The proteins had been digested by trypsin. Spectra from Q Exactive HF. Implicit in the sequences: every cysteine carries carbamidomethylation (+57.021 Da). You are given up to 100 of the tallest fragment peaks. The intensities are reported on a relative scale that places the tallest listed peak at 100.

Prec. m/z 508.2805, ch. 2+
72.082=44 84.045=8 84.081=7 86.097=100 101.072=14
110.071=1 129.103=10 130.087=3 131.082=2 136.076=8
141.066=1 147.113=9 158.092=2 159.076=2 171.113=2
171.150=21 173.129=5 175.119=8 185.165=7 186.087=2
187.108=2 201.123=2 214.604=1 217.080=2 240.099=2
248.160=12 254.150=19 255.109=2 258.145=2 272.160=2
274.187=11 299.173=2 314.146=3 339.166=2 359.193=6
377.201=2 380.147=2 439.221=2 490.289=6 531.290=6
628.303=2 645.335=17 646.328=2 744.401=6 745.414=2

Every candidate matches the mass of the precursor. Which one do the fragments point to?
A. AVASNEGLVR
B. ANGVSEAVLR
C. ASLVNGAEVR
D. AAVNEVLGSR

Best fit: C
Match counts for b and y ions: 3 for A, 2 for B, 7 for C and 1 for D.

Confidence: confident
Explained peaks: 72.08 -> imm. V, 84.05 -> imm. E-H2O, 86.10 -> imm. L/I, 131.08 -> a(2), 141.07 -> b(2)-H2O, 158.09 -> y(1)-NH3, 159.08 -> b(2), 173.13 -> SL-CO internal, 175.12 -> y(1), 201.12 -> SL internal, 254.15 -> b(3)-H2O, 272.16 -> b(3), 274.19 -> y(2), 531.29 -> y(5), 628.30 -> y(6)-NH3, 645.34 -> y(6), 744.40 -> y(7)